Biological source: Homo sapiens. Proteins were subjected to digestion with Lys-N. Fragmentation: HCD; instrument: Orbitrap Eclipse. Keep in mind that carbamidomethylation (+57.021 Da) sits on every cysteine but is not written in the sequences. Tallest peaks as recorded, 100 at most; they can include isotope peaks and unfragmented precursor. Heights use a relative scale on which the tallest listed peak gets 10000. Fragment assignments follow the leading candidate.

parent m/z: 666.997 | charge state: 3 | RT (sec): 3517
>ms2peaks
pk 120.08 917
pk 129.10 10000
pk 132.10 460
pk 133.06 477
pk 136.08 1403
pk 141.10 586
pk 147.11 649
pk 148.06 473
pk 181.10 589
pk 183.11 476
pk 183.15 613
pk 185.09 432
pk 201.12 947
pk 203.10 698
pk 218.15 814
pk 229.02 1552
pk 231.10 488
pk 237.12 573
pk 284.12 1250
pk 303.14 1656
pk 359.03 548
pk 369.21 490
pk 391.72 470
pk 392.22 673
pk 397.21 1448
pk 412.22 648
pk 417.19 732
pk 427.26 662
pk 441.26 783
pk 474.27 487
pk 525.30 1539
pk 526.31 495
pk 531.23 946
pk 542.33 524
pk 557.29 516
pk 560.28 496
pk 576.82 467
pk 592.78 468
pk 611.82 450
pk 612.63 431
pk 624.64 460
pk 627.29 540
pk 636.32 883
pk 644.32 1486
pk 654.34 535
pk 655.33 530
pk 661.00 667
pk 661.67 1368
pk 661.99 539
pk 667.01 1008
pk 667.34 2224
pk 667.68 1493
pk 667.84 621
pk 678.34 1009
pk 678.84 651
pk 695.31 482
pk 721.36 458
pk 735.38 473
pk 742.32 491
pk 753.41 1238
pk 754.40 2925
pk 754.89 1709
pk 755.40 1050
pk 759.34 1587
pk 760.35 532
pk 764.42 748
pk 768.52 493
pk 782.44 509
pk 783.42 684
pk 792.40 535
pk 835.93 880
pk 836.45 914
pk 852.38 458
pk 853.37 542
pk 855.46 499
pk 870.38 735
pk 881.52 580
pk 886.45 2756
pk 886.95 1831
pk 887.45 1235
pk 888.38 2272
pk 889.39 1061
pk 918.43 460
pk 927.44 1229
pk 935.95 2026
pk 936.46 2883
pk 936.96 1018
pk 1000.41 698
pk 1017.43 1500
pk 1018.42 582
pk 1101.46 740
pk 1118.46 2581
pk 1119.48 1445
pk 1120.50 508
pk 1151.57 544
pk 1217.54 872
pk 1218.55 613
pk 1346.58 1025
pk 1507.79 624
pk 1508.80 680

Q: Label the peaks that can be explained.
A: 303.14 [y(2) +HF], 417.19 [y(3) +N], 531.23 [y(4) +N], 644.32 [y(5) +L], 759.34 [y(6) +D], 888.38 [y(7) +E], 1017.43 [y(8) +E], 1118.46 [y(9) +T], 1217.54 [y(10) +V], 1346.58 [y(11) +E], 935.95 [y(16)++], 412.22 [b(4)], 525.30 [b(5) +L], 782.44 [b(7) +KE], 391.72 [b(7)++], 881.52 [b(8) +V], 441.26 [b(8)++], 678.34 [b(12)++], 627.29 [y(5)-NH3], 742.32 [y(6)-NH3], 870.38 [y(7)-H2O], 1000.41 [y(8)-NH3], 1101.46 [y(9)-NH3], 927.44 [y(16)-NH3++], 764.42 [b(7)-H2O], 611.82 [b(11)-H2O++], 661.00 [p-H2O+++], 284.12 [PAD internal], 397.21 [PADL internal], 120.08 [F immonium], 526.31 [b(5) isotope], 678.84 [b(12)++ isotope], 760.35 [y(6) isotope], 889.39 [y(7) isotope], 936.46 [y(16)++ isotope], 936.96 [y(16)++ 2nd isotope], 1218.55 [y(10) isotope]

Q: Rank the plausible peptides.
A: {"KPADLKEVTEEDLNNHF": "high, 99%"}

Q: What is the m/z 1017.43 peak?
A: The ion y(8) accounts for m/z 1017.43: the last 8 residues (EEDLNNHF), charge 1+.

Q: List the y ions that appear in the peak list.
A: y2, y3, y4, y5, y6, y7, y8, y9, y10, y11 and y16.

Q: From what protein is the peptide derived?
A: 3-hydroxyisobutyryl-CoA hydrolase, mitochondrial (HIBCH, Q6NVY1), residues 360 to 376.